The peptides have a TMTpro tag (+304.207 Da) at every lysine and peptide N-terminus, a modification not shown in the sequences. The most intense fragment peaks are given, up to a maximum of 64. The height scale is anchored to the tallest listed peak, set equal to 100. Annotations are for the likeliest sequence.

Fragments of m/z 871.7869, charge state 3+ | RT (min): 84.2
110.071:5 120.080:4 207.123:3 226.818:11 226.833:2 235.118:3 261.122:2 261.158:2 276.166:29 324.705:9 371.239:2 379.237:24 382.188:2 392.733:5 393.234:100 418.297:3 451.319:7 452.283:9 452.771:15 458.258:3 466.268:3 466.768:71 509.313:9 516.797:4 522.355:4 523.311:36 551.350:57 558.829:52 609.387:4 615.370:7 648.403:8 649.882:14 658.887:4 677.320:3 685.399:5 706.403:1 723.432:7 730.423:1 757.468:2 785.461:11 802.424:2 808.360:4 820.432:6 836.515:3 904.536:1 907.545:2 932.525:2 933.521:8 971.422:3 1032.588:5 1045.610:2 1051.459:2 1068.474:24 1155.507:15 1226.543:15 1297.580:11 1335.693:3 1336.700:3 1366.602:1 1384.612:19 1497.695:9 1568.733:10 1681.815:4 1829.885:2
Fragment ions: 276.17 [y2 +TR]; 677.32 [y6]; 808.36 [y7 +M]; 971.42 [y8 +Y]; 1068.47 [y9 +P]; 1155.51 [y10 +S]; 1226.54 [y11 +A]; 1297.58 [y12 +A]; 1384.61 [y13 +S]; 1497.70 [y14 +L]; 1568.73 [y15 +A]; 1681.82 [y16 +I]; 452.28 [b1 +F]; 551.35 [b2 +V]; 648.40 [b3 +P]; 785.46 [b4 +H]; 393.23 [b4++]; 932.53 [b5 +F]; 466.77 [b5++]; 1045.61 [b6 +I]; 523.31 [b6++]; 558.83 [b7++ +A]; 615.37 [b8++ +L]; 658.89 [b9++ +S]; 1366.60 [y13-H2O]; 649.88 [b9-H2O++]; 685.40 [b10-H2O++]; 757.47 [a4]; 904.54 [a5]; 207.12 [int(PH-CO)]; 235.12 [int(PH)]; 261.12 [int(PY)]; 261.16 [int(FI)]; 382.19 [int(PHF)]; 110.07 [H immonium]; 120.08 [F immonium]
Peptide matches: {"FVPHFIALSAASPYMQGTDTR": "near certain"}
PTMs: only the fixed ones | Calculated monoisotopic mass: 2612.3382 Da | Precursor mass error: +0.3 ppm | Bonds covered: 16 of 20 | Measured neutral mass: 2612.339 Da
Apparently also in the isolation window: IEDGTIVTSDIADAAINSAK [z=3] - 451.32 [y1]; 522.36 [y2]; 609.39 [y3]; 723.43 [y4]; 820.43 [b5]; 836.52 [y5]; 907.55 [y6]; 933.52 [b6]; 1032.59 [b7]; 1335.69 [b10]

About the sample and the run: The sample was digested using trypsin. Spectrometer: Orbitrap Fusion Lumos.